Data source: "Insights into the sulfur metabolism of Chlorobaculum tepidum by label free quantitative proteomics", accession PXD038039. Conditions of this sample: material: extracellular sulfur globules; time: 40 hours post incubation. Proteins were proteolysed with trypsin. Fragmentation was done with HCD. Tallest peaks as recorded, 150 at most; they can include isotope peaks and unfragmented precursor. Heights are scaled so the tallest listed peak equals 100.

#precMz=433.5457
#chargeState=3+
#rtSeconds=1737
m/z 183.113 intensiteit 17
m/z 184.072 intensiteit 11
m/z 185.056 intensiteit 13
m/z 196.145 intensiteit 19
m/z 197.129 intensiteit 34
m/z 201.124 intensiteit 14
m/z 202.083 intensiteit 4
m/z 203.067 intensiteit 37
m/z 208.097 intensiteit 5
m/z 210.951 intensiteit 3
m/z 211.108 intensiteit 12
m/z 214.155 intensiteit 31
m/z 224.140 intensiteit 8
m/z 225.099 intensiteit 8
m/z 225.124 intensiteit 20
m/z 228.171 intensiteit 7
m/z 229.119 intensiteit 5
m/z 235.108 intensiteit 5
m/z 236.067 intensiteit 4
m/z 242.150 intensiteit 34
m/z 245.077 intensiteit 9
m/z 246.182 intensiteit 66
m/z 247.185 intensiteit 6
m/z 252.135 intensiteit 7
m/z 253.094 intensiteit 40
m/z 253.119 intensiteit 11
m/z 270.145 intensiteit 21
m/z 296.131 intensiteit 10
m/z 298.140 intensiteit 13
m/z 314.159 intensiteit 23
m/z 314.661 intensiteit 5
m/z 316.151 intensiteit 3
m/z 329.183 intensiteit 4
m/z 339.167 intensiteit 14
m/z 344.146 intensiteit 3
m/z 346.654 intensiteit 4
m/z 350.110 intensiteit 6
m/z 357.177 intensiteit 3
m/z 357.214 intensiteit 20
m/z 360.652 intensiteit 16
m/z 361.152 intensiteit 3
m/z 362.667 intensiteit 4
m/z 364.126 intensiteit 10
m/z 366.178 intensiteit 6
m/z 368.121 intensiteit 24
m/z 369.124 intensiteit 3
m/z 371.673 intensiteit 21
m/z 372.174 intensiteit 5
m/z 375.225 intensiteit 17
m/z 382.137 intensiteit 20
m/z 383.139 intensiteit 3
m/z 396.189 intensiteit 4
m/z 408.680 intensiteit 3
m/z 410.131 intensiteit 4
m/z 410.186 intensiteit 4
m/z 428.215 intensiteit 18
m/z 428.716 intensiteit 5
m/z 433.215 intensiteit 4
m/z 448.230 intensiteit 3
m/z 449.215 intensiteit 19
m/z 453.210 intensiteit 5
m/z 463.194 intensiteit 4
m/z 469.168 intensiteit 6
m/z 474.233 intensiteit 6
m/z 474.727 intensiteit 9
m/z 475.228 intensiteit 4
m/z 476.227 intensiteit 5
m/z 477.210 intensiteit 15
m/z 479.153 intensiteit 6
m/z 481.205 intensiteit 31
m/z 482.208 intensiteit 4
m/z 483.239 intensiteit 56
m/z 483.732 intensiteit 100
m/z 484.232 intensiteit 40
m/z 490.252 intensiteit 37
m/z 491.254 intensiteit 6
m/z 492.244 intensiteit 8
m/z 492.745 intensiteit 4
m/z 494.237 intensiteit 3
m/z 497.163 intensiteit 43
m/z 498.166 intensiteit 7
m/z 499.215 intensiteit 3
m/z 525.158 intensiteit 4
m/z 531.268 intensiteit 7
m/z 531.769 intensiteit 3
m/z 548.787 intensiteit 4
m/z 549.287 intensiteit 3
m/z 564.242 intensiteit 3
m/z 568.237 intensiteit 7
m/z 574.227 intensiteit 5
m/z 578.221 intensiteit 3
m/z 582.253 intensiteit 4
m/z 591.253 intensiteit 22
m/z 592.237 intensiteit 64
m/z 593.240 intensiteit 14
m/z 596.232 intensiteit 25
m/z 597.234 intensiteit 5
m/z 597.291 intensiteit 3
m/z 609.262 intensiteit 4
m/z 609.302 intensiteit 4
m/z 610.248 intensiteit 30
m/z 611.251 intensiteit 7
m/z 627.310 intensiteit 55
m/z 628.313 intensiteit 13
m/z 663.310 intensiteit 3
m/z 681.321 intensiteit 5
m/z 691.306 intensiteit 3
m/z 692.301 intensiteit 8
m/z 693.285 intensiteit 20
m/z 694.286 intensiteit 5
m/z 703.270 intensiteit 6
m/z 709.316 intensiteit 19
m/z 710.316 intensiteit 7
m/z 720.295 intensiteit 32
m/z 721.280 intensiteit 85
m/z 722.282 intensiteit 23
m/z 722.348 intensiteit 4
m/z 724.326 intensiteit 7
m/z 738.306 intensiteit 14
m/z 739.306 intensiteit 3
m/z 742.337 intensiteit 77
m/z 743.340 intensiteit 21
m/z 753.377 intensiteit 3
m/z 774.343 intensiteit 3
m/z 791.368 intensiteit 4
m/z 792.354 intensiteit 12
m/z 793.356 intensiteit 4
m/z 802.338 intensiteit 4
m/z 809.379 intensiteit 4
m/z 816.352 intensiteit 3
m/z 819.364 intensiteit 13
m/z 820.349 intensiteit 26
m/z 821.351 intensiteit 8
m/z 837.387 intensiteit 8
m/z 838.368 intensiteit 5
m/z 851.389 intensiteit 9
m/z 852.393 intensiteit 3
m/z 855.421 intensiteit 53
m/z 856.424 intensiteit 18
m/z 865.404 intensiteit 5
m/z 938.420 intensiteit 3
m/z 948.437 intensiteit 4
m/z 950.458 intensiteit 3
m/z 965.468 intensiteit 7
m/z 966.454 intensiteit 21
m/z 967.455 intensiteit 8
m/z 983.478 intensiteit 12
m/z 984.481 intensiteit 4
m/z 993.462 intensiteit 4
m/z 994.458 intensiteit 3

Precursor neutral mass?
Computed: 1297.615 Da. Method: (m/z − 1.00728) × 3.

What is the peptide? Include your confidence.
DSIQIDHDEVK (prob. 99%)

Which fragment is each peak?
- int SI-H2O, 183.113
- b2-H2O, 185.056
- int SI, 201.124
- b2, 203.067
- int IQ-CO, 214.155
- int DH-CO, 225.099
- y2-H2O, 228.171
- int ID, 229.119
- int IQ, 242.150
- int DE, 245.077
- y2, 246.182
- y2 isotope, 247.185
- int DH, 253.094
- b3-H2O, 298.140
- y5++, 314.159
- y5++ isotope, 314.661
- b3, 316.151
- int SIQ, 329.183
- int DEV, 344.146
- int QID, 357.177
- y3-H2O, 357.214
- y6-H2O++, 362.667
- int HDE-H2O, 364.126
- int IDH, 366.178
- int DHD, 368.121
- int DHD isotope, 369.124
- y6++, 371.673
- y6++ isotope, 372.174
- y3, 375.225
- int HDE, 382.137
- int HDE isotope, 383.139
- b7-H2O++, 396.189
- y7++, 428.215
- y7++ isotope, 428.716
- int IDHD, 481.205
- int IDHD isotope, 482.208
- y8-H2O++, 483.239
- y8-NH3++, 483.732
- y8-NH3++ isotope, 484.232
- y4, 490.252
- y4 isotope, 491.254
- y8++, 492.244
- y8++ isotope, 492.745
- int QIDH, 494.237
- int DHDE, 497.163
- int DHDE isotope, 498.166
- y9++, 548.787
- y9++ isotope, 549.287
- y5-H2O, 609.302
- y5, 627.310
- y5 isotope, 628.313
- y6-H2O, 724.326
- y6, 742.337
- y6 isotope, 743.340
- b7-H2O, 791.368
- b7-NH3, 792.354
- b7-NH3 isotope, 793.356
- b7, 809.379
- y7, 855.421
- y7 isotope, 856.424
- y8-H2O, 965.468
- y8-NH3, 966.454
- y8-NH3 isotope, 967.455
- y8, 983.478
- y8 isotope, 984.481

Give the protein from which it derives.
Sulfite reductase, dissimilatory-type, alpha subunit (dsrA-1, Q8K5E9), residues 252 to 262.